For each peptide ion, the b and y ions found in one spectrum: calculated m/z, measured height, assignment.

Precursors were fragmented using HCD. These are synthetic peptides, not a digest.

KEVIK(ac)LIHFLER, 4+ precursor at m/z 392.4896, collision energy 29
175.119 370 y_1
258.145 140 b_2
304.162 70 y_2
320.705 10 b_5²⁺
351.190 999 y_5²⁺
357.213 440 b_3
366.554 30 y_8³⁺
407.732 210 y_6²⁺
417.246 210 y_3
464.274 210 y_7²⁺
470.297 200 b_4
549.327 360 y_8²⁺
564.314 639 y_4
640.403 40 b_5
701.373 529 y_5
814.457 180 y_6
927.541 50 y_7

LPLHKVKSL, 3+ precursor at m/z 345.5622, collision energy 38
110.071 999 imm H
132.102 200 y_1
211.144 110 b_2
219.134 190 y_2
347.229 549 y_3
356.229 170 y_6²⁺
412.771 20 y_7²⁺
446.297 100 y_4
574.392 180 y_5
711.451 120 y_6
824.535 20 y_7

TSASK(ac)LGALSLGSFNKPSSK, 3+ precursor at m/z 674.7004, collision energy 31
147.113 30 y_1
161.092 270 y_3²⁺
189.087 220 b_2
234.145 40 y_2
260.124 30 b_3
418.230 420 y_4
476.248 110 y_9²⁺
517.262 40 b_5
532.790 60 y_10²⁺
546.325 40 y_5
576.306 170 y_11²⁺
632.848 130 y_12²⁺
660.367 100 y_6
668.367 50 y_13²⁺
696.878 999 y_14²⁺
753.420 819 y_15²⁺
758.404 50 b_8
807.436 110 y_7
838.473 250 y_16²⁺
881.989 480 y_17²⁺
894.468 160 y_8
917.507 370 y_18²⁺
951.489 579 y_9
961.023 120 y_19²⁺
1064.573 220 y_10
1151.605 430 y_11
1264.690 140 y_12
1335.727 30 y_13
1392.748 210 y_14

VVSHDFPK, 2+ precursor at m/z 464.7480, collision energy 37
147.113 509 y_1
199.144 330 b_2
244.166 999 y_2
322.164 330 y_5²⁺
365.680 480 y_6²⁺
391.234 559 y_3
415.214 110 y_7²⁺
506.261 410 y_4
538.262 250 b_5
643.320 200 y_5
685.330 90 b_6
730.352 879 y_6
829.420 240 y_7

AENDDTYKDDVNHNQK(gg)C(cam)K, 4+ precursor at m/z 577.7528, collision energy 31
147.113 60 y_1
201.087 350 b_2
307.143 50 y_2
464.725 70 y_6²⁺
521.746 60 y_7²⁺
549.281 40 y_3
554.927 40 y_12³⁺
571.280 150 y_8²⁺
588.609 40 y_13³⁺
626.951 130 y_14³⁺
628.794 50 y_9²⁺
665.294 240 y_15³⁺
686.307 200 y_10²⁺
703.308 999 y_16³⁺
746.322 270 y_17³⁺
750.355 130 y_11²⁺
791.383 120 y_5
831.886 90 y_12²⁺
882.410 100 y_13²⁺
939.924 100 y_14²⁺
997.437 80 y_15²⁺

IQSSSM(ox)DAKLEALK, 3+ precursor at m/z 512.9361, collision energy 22
147.113 10 y_1
242.150 180 b_2
329.182 10 b_3
386.750 30 y_7²⁺
561.297 30 y_10²⁺
604.813 60 y_11²⁺
648.329 999 y_12²⁺
712.359 190 y_13²⁺

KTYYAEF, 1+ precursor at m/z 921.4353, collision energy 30
166.086 90 y_1
230.150 260 b_2
295.129 210 y_2
366.166 210 y_3
393.213 480 b_3
529.229 180 y_4
556.277 629 b_4
627.314 999 b_5
756.356 949 b_6

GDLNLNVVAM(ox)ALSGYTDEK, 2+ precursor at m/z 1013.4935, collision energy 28
147.113 60 y_1
276.155 50 y_2
391.182 50 y_3
400.183 170 b_4
492.230 240 y_4
513.267 240 b_5
712.315 260 y_6
726.378 290 b_7
799.347 470 y_7
825.446 160 b_8
896.484 70 b_9
912.431 230 y_8
983.468 370 y_9
1130.503 290 y_10
1201.541 799 y_11
1300.609 999 y_12
1399.677 240 y_13
1513.720 320 y_14

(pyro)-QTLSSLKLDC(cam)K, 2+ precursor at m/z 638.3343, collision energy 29
147.113 100 y_1
213.087 10 b_2
307.143 999 y_2
326.171 110 b_3
413.203 140 b_4
422.170 120 y_3
432.236 80 y_7²⁺
475.752 200 y_8²⁺
500.235 30 b_5
532.294 100 y_9²⁺
535.254 180 y_4
613.319 20 b_6
663.349 210 y_5
776.433 100 y_6
854.498 50 b_8
863.466 120 y_7
950.498 110 y_8
969.525 390 b_9
1129.556 20 b_10

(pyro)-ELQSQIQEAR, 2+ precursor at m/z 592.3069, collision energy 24
175.119 130 y_1
225.123 140 b_2
246.156 260 y_2
353.182 989 b_3
372.704 20 y_6²⁺
375.199 430 y_3
416.220 60 y_7²⁺
440.214 250 b_4
480.249 180 y_8²⁺
503.257 999 y_4
568.273 390 b_5
616.341 849 y_5
681.357 330 b_6
744.400 280 y_6
809.415 10 b_7
831.432 699 y_7
938.458 80 b_8
959.490 10 y_8
1009.495 10 b_9

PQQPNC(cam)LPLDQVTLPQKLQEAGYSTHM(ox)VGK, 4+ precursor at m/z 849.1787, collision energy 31
147.113 71 y_1
204.134 119 y_2
226.119 761 b_2
294.152 36 y_5²⁺
303.203 59 y_3
344.676 24 y_6²⁺
354.177 654 b_3
388.192 24 y_7²⁺
450.238 131 y_4
451.230 59 b_4
498.234 36 y_9²⁺
533.753 36 y_10²⁺
565.273 166 b_5
587.297 131 y_5
597.302 83 y_16³⁺
598.274 24 y_11²⁺
688.345 107 y_6
725.304 380 b_6
775.377 155 y_7
782.893 131 y_14²⁺
838.388 999 b_7
895.449 904 y_16²⁺
938.440 107 y_8
951.991 166 y_17²⁺
995.461 202 y_9
1002.515 392 y_18²⁺
1048.524 202 b_9
1052.049 131 y_19²⁺
1066.499 155 y_10
1116.078 48 y_20²⁺
1163.551 143 b_10
1173.592 83 y_21²⁺
1195.541 155 y_11
1230.134 59 y_22²⁺
1278.660 131 y_23²⁺
1291.610 83 b_11
1323.600 71 y_12
1436.684 71 y_13

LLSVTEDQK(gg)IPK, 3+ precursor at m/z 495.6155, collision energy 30
147.113 100 y_1
227.175 300 b_2
244.166 999 y_2
314.207 50 b_3
357.250 160 y_3
364.227 10 y_5²⁺
413.276 10 b_4
421.740 20 y_6²⁺
536.785 300 y_8²⁺
586.320 60 y_9²⁺
621.340 40 b_10²⁺
629.836 140 y_10²⁺
686.378 50 y_11²⁺
727.446 120 y_5
842.473 270 y_6
971.516 200 y_7
1072.563 400 y_8
1128.589 20 b_9

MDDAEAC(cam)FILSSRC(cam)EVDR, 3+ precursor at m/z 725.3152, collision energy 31
175.119 370 y_1
247.075 230 b_2
362.102 350 b_3
389.214 70 y_3
433.139 80 b_4
461.214 20 y_7²⁺
504.730 90 y_8²⁺
561.272 90 y_9²⁺
562.181 20 b_5
617.814 100 y_10²⁺
678.288 20 y_5
691.348 180 y_11²⁺
771.364 480 y_12²⁺
806.882 999 y_13²⁺
871.403 669 y_14²⁺
906.922 500 y_15²⁺
964.435 779 y_16²⁺
1008.453 20 y_8
1021.949 699 y_17²⁺